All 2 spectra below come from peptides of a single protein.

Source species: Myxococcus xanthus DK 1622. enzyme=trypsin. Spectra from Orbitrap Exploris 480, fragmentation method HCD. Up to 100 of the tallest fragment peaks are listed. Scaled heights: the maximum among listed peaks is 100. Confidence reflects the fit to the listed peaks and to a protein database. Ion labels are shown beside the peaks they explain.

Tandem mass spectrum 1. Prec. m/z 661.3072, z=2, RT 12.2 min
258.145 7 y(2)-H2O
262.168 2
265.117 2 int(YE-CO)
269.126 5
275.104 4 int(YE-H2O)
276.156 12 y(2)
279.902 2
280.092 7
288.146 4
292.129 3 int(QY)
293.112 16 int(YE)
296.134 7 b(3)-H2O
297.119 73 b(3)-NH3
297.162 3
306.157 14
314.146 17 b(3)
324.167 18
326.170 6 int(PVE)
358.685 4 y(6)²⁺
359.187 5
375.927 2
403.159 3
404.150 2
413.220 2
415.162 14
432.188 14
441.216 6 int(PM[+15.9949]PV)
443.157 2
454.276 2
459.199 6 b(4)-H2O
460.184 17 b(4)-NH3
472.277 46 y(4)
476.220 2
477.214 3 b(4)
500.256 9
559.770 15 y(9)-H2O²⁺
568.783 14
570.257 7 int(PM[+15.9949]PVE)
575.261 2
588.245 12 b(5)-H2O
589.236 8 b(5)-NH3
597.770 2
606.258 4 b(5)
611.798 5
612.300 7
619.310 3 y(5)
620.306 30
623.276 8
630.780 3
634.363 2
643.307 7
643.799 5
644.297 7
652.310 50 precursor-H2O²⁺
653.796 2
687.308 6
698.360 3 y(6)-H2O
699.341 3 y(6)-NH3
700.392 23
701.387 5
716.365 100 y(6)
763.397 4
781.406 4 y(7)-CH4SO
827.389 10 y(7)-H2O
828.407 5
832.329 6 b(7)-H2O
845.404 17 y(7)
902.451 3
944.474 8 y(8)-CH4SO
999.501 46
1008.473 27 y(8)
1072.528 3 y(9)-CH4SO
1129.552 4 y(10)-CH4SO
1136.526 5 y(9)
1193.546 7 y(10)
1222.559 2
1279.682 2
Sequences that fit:
1. QGQYEPM[+15.9949]PVEK	99%

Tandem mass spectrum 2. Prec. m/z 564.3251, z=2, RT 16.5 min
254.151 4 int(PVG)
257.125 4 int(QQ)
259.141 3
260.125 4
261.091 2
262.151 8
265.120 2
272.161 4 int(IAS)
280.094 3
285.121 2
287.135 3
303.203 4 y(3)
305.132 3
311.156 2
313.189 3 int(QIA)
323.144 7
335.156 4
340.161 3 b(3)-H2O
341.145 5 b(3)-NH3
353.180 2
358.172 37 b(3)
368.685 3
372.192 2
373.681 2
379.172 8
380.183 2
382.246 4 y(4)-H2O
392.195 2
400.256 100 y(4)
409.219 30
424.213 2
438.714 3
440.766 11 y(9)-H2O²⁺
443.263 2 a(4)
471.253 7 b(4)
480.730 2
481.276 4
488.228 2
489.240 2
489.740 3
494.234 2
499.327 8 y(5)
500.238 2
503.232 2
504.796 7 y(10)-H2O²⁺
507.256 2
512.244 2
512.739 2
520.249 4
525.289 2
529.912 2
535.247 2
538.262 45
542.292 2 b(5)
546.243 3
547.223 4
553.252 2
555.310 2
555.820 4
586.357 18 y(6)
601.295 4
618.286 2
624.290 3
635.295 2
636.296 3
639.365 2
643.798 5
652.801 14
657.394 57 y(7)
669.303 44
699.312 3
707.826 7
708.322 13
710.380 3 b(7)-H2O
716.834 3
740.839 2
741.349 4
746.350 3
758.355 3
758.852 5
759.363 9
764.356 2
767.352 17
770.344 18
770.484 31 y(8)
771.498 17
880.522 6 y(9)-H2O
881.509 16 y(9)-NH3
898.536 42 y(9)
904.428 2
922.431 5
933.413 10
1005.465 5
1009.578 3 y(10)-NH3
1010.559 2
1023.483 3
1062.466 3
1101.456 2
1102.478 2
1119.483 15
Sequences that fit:
1. TQQIASVPVGK	99%
Probably mixed in: SATQGKGEYTMEFSR, 3+, precursor 564.59. Ions: b(3) = 260.13, y(2) = 262.15, y(3) = 409.22, y(4) = 538.26, y(5) = 669.30, b(8) = 759.36, b(9) = 922.43, y(7) = 933.41, y(9) = 1119.48

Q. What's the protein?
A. ATP synthase subunit alpha (atpA, Q1CWT2).

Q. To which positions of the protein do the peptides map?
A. TQQIASVPVGK (91-101), QGQYEPMPVEK (422-432).

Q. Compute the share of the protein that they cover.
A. Of the 515 residues in the protein, the peptides cover 22, or 4%.